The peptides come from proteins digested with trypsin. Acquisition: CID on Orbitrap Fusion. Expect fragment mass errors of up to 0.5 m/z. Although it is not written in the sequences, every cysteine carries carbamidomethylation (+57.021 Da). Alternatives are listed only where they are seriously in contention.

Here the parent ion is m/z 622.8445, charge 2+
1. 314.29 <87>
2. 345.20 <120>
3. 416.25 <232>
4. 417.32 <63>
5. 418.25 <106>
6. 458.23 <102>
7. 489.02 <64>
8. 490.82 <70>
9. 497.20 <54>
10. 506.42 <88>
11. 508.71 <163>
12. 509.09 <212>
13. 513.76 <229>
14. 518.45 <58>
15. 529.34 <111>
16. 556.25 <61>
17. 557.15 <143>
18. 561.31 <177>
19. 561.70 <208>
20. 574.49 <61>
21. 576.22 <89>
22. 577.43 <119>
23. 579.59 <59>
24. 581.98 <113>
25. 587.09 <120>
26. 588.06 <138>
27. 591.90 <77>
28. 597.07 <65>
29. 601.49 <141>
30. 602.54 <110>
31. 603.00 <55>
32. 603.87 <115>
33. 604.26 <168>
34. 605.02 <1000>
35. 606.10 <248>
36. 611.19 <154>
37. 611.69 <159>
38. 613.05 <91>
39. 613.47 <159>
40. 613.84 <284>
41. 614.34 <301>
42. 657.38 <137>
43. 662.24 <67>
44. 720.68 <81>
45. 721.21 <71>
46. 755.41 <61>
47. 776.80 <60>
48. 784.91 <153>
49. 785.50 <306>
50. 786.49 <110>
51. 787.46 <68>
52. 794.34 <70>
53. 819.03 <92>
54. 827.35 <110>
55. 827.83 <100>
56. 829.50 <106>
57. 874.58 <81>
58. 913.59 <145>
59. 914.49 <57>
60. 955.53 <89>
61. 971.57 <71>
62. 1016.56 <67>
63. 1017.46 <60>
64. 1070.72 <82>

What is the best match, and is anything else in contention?
MSIQQQIAAVR (confidence 99%)

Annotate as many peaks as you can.
345.20	y3
416.25	y4
529.34	y5
657.38	y6
785.50	y7
913.59	y8
513.76	y9^2
829.50	b7
971.57	b9
613.84	prec-18^2
417.32	y4+i
786.49	y7+i
914.49	y8+i

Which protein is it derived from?
Two-component response regulator ARR1 (ARR1, Q940D0), residues 419 to 429 (shared; other genes: 2).

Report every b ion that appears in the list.
b7 and b9.

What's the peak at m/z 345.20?
Peak m/z 345.20 -> y3: the last 3 residues (AVR), charge 1+.